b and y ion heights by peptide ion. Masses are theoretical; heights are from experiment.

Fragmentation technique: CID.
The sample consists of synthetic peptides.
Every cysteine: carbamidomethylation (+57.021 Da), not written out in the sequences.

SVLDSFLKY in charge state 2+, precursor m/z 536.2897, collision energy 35
[182.081,41] (y1)
[187.108,27] (b2)
[300.192,9] (b3)
[310.176,29] (y2)
[329.184,1] (y5^2+)
[386.697,1] (y6^2+)
[415.219,6] (b4)
[423.260,7] (y3)
[443.239,14] (y7^2+)
[445.753,23] (b8^2+)
[492.774,1] (y8^2+)
[502.251,4] (b5)
[570.329,6] (y4)
[649.319,10] (b6)
[657.361,11] (y5)
[762.403,49] (b7)
[772.388,31] (y6)
[885.472,100] (y7)
[890.498,88] (b8)
[984.540,1] (y8)

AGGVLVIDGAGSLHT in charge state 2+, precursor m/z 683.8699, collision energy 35
[257.124,13] (y2)
[285.156,9] (b4)
[370.208,12] (y3)
[379.177,1] (y8^2+)
[398.240,26] (b5)
[457.241,21] (y4)
[485.254,1] (y10^2+)
[497.308,53] (b6)
[514.262,28] (y5)
[541.796,3] (y11^2+)
[585.299,8] (y6)
[591.330,2] (y12^2+)
[610.392,32] (b7)
[619.841,3] (y13^2+)
[624.341,27] (b14^2+)
[642.321,37] (y7)
[648.351,1] (y14^2+)
[725.419,23] (b8)
[757.348,49] (y8)
[782.441,5] (b9)
[853.478,23] (b10)
[870.432,100] (y9)
[910.499,19] (b11)
[969.500,49] (y10)
[997.531,3] (b12)
[1082.584,33] (y11)
[1110.615,3] (b13)
[1181.652,1] (y12)
[1238.674,1] (y13)
[1247.674,1] (b14)

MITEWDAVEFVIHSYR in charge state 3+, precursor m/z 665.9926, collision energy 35
[213.111,1] (y3^2+)
[245.132,4] (b2)
[281.640,1] (y4^2+)
[338.182,1] (y2)
[346.180,1] (b3)
[387.716,1] (y6^2+)
[425.214,1] (y3)
[461.251,1] (y7^2+)
[475.222,1] (b4)
[525.772,1] (y8^2+)
[562.273,1] (y4)
[575.306,2] (y9^2+)
[610.825,2] (y10^2+)
[661.301,1] (b5)
[675.357,2] (y5)
[761.378,14] (y12^2+)
[774.426,2] (y6)
[776.328,1] (b6)
[825.899,10] (y13^2+)
[847.365,1] (b7)
[876.423,100] (y14^2+)
[911.429,1] (b15^2+)
[921.494,1] (y7)
[932.965,10] (y15^2+)
[946.434,1] (b8)
[1050.537,1] (y8)
[1075.476,1] (b9)
[1149.605,1] (y9)
[1220.642,1] (y10)
[1222.545,1] (b10)
[1321.613,1] (b11)
[1335.669,1] (y11)

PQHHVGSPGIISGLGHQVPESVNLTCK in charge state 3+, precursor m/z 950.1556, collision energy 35
[307.143,2] (y2)
[318.163,1] (y5^2+)
[363.178,5] (b3)
[372.183,1] (b7^2+)
[408.191,4] (y3)
[411.213,1] (y7^2+)
[449.220,1] (b9^2+)
[500.236,7] (b4)
[521.275,3] (y4)
[524.261,1] (y9^2+)
[562.304,1] (b11^2+)
[599.305,20] (b5)
[605.820,1] (b12^2+)
[634.331,2] (b13^2+)
[635.318,6] (y5)
[637.824,1] (y11^2+)
[656.326,4] (b6)
[690.873,3] (b14^2+)
[706.354,6] (y12^2+)
[719.383,1] (b15^2+)
[734.387,3] (y6)
[734.864,3] (y13^2+)
[743.358,8] (b7)
[787.913,10] (b16^2+)
[791.406,2] (y14^2+)
[819.917,6] (y15^2+)
[821.419,7] (y7)
[840.411,1] (b8)
[851.942,39] (b17^2+)
[863.433,9] (y16^2+)
[897.433,2] (b9)
[901.476,44] (b18^2+)
[919.975,9] (y17^2+)
[976.517,3] (y18^2+)
[1005.028,1] (y19^2+)
[1010.517,3] (b10)
[1014.524,8] (b20^2+)
[1047.514,74] (y9)
[1053.554,24] (y20^2+)
[1097.070,9] (y21^2+)
[1107.574,9] (b22^2+)
[1123.601,5] (b11)
[1125.581,100] (y22^2+)
[1146.582,21] (y10)
[1164.596,6] (b23^2+)
[1175.115,49] (y23^2+)
[1210.633,2] (b12)
[1221.138,4] (b24^2+)
[1243.645,51] (y24^2+)
[1267.654,1] (b13)
[1271.662,5] (b25^2+)
[1274.641,9] (y11)
[1312.174,14] (y25^2+)
[1351.677,5] (b26^2+)
[1380.738,4] (b14)
[1411.700,3] (y12)
[1437.760,4] (b15)
[1468.721,5] (y13)
[1574.819,1] (b16)
[1581.805,1] (y14)
[1638.827,2] (y15)
[1702.877,1] (b17)
[1725.859,2] (y16)
[1801.946,1] (b18)
[1838.943,1] (y17)
[1952.027,1] (y18)

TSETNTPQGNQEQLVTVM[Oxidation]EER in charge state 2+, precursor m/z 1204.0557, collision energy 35
[419.177,1] (b4)
[433.204,4] (y3)
[533.220,1] (b5)
[580.240,40] (y4)
[634.268,5] (b6)
[679.308,11] (y5)
[731.321,1] (b7)
[746.359,1] (y12^2+)
[774.870,1] (y13^2+)
[780.356,100] (y6)
[859.379,3] (b8)
[879.424,27] (y7)
[887.425,30] (y15^2+)
[916.401,1] (b9)
[937.949,12] (y16^2+)
[992.508,24] (y8)
[994.971,6] (y17^2+)
[1030.444,3] (b10)
[1045.495,6] (y18^2+)
[1110.016,3] (y19^2+)
[1120.567,19] (y9)
[1153.532,1] (y20^2+)
[1158.502,4] (b11)
[1249.609,13] (y10)
[1287.545,5] (b12)
[1377.668,11] (y11)
[1415.603,5] (b13)
[1491.711,7] (y12)
[1528.687,10] (b14)
[1548.732,21] (y13)
[1627.756,37] (b15)
[1676.791,3] (y14)
[1728.803,6] (b16)
[1773.844,61] (y15)
[1827.872,13] (b17)
[1874.891,5] (y16)
[1974.907,3] (b18)
[1988.934,1] (y17)

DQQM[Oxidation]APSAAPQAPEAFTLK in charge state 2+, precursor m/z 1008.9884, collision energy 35
[361.245,3] (y3)
[372.151,2] (b3)
[508.313,4] (y4)
[519.187,6] (b4)
[551.301,1] (y10^2+)
[579.350,3] (y5)
[590.224,17] (b5)
[622.338,1] (y12^2+)
[687.277,2] (b6)
[708.393,1] (y6)
[714.380,2] (y14^2+)
[774.309,4] (b7)
[805.445,35] (y7)
[823.416,7] (y16^2+)
[845.346,21] (b8)
[876.483,11] (y8)
[887.446,10] (y17^2+)
[916.383,52] (b9)
[951.475,5] (y18^2+)
[1101.594,100] (y10)
[1141.494,4] (b11)
[1172.631,29] (y11)
[1212.531,19] (b12)
[1243.668,6] (y12)
[1309.584,1] (b13)
[1330.700,3] (y13)
[1427.753,54] (y14)
[1438.627,1] (b14)
[1498.790,8] (y15)
[1509.664,2] (b15)
[1645.825,1] (y16)
[1656.732,4] (b16)
[1757.780,1] (b17)
[1773.884,1] (y17)
[1870.864,1] (b18)